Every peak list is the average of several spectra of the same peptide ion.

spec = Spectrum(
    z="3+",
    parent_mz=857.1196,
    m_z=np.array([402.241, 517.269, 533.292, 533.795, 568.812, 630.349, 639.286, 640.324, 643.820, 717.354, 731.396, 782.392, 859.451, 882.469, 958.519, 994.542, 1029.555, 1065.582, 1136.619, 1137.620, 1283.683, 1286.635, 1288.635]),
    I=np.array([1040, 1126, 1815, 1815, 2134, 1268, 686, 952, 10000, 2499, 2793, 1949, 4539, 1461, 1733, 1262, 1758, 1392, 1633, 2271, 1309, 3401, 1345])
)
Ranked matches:
* IAAVGPSADVLAAFPC[Carbamidomethyl]AVQTLDLGGR: probable
Formula: C113H185N31O35S; Share of listed intensity explained: 80%; Order not shown by the fragments: I1-D9, V10-L11, P15-C16, L23-R26
Matched peaks: y4 = 402.241 | y5 = 517.269 | y6 = 630.349 | y12^2 = 643.820 | y13^2 = 717.354 | y7 = 731.396 | b9 = 782.392 | y8 = 859.451 | y9 = 958.519 | b11 = 994.542 | y10 = 1029.555 | b12 = 1065.582 | b13 = 1136.619 | b13 M+1 = 1137.620 | b14 = 1283.683 | y12 = 1286.635

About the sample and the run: Organism: Zea mays. Precursors were fragmented using CID.